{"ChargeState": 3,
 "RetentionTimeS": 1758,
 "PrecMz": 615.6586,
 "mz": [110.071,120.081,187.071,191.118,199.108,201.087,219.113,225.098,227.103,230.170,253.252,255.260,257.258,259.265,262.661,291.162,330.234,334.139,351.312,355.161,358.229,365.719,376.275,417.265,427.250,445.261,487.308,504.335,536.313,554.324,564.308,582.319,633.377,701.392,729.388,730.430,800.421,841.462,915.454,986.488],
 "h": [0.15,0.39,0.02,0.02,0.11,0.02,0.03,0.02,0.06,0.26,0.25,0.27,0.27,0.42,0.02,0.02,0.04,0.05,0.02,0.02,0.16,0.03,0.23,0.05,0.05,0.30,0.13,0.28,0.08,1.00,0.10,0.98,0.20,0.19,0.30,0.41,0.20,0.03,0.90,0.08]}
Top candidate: (tmt)-QSHFAS(fo)AEPEQK(tmt) [high]
PTMs: a TMT 6/10/11-plex tag on the N-terminus, formylation on S6 and a TMT 6/10/11-plex tag on K12
Formula: C75[13C]8H127N19[15N]2O26
Calculated monoisotopic mass: 1843.9470 Da
Precursor error: +3.8 ppm
Explained intensity: 83%
Bond coverage: 11 of 11
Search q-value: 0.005
Order not shown by the fragments: none
Peaks accounted for: y1 = 376.275, y2 = 504.335, y3 = 633.377, y4 = 730.430, y4^2+ = 365.719, b1 = 358.229, b2 = 445.261, b3 = 582.319, b4 = 729.388, b5 = 800.421, b6 = 915.454, b7 = 986.488, y2-NH3 = 487.308, y5-H2O = 841.462, b2-H2O = 427.250, b3-H2O = 564.308, a1 = 330.234, a2 = 417.265, a3 = 554.324, a4 = 701.392, internal-AS(fo) = 187.071, internal-FA-CO = 191.118, internal-EP-CO = 199.108, internal-AE = 201.087, internal-FA = 219.113, internal-SH = 225.098, internal-EP = 227.103, internal-FAS(fo) = 334.139, internal-PEQ = 355.161, immonium H = 110.071, immonium F = 120.081, tag ion = 230.170

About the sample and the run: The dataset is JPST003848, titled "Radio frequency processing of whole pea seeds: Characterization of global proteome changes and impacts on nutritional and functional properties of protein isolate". The sample under study is from Lathyrus oleraceus subsp. oleraceus. Digestion of the proteins employed trypsin. Mass spectrometer used: Q Exactive.